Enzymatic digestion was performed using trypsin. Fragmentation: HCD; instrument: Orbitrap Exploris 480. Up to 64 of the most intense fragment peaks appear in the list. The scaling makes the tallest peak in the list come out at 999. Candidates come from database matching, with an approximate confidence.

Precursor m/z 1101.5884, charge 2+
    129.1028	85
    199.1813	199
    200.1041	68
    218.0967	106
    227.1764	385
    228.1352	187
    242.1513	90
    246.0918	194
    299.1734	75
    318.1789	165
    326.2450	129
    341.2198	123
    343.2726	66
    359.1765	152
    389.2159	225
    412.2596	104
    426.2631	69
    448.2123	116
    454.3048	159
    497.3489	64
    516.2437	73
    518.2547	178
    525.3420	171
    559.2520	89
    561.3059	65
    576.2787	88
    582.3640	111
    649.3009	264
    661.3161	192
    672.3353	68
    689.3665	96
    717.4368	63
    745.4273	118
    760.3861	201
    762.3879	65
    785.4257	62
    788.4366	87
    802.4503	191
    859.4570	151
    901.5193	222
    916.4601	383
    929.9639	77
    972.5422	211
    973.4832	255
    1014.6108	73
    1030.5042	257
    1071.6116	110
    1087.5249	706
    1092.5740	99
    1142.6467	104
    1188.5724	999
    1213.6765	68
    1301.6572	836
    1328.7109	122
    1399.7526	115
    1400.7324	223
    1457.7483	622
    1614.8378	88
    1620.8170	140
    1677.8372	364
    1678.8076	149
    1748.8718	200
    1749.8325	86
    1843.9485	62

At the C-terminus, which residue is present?
That is lysine (K).

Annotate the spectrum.
318.1789: y3+ +GNK | 389.2159: y4+ +A | 518.2547: y5+ +E | 649.3009: y6+ +M | 762.3879: y7+ +L | 916.4601: y9+ +PG | 973.4832: y10+ +G | 1030.5042: y11+ +G | 1087.5249: y12+ +G | 1188.5724: y13+ +T | 1301.6572: y14+ +I | 1400.7324: y15+ +V | 1457.7483: y16+ +G | 1620.8170: y17+ +Y | 1677.8372: y18+ +G | 1748.8718: y19+ +A | 227.1764: b2+ +LL | 326.2450: b3+ +V | 454.3048: b4+ +Q | 525.3420: b5+ +A | 582.3640: b6+ +G | 745.4273: b7+ +Y | 802.4503: b8+ +G | 901.5193: b9+ +V | 1014.6108: b10+ +I | 129.1028: y1-H2O+ | 929.9639: y20-H2O++ | 785.4257: b8-NH3+ | 199.1813: a2+ | 497.3489: a5+ | 717.4368: a7+ | 1092.5740: precursor-H2O++ | 200.1041: internal-QA | 228.1352: internal-VQ | 299.1734: internal-VQA | 341.2198: internal-LVQ | 412.2596: internal-LVQA

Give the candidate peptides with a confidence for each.
LLVQAGYGVITGGGPGLMEAGNK [secure, 99%]
Likely also present: NMITGASQADAAVLVVNVDDAK (2+, m/z 1101.56): 246.0918: b2+ | 359.1765: b3+ | 661.3161: y6+ | 760.3861: y7+ | 859.4570: y8+ | 972.5422: y9+ | 1071.6116: y10+ | 1142.6467: y11+ | 1328.7109: y13+ | 1399.7526: y14+ | 1614.8378: y16+ | 1843.9485: y19+